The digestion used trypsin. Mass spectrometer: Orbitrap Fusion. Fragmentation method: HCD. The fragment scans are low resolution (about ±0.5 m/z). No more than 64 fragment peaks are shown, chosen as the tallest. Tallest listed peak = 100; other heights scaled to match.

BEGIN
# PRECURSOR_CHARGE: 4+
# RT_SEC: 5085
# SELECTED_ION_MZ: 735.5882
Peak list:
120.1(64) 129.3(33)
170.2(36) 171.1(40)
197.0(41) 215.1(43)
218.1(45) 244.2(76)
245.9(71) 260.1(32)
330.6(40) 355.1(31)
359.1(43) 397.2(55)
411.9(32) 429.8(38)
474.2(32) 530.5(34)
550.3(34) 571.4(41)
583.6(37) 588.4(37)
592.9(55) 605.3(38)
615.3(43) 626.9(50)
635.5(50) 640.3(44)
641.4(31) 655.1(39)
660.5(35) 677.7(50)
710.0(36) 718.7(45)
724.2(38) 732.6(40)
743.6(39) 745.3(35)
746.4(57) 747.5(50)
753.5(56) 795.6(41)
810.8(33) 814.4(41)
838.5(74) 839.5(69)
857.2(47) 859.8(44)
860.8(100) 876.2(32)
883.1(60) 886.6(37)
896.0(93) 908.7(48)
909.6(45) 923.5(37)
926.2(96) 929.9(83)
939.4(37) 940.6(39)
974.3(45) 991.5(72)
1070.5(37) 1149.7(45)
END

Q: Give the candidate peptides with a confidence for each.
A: {"NMIAVIGDGSMSAGMAYEAMNNAGALHSR": "99%"}

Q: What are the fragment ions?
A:
640.3  y6
939.4  y9
1070.5  y10
926.2  y18(2+)
991.5  y19(2+)
1149.7  y23(2+)
359.1  b3
814.4  b8
718.7  b15(2+)
218.1  a2

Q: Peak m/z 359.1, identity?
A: You are looking at b3 at m/z 359.1, which corresponds to the first 3 residues (NMI), charge 1+.

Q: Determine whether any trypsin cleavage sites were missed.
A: Zero.

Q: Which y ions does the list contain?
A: y6, y9, y10, y18, y19 and y23.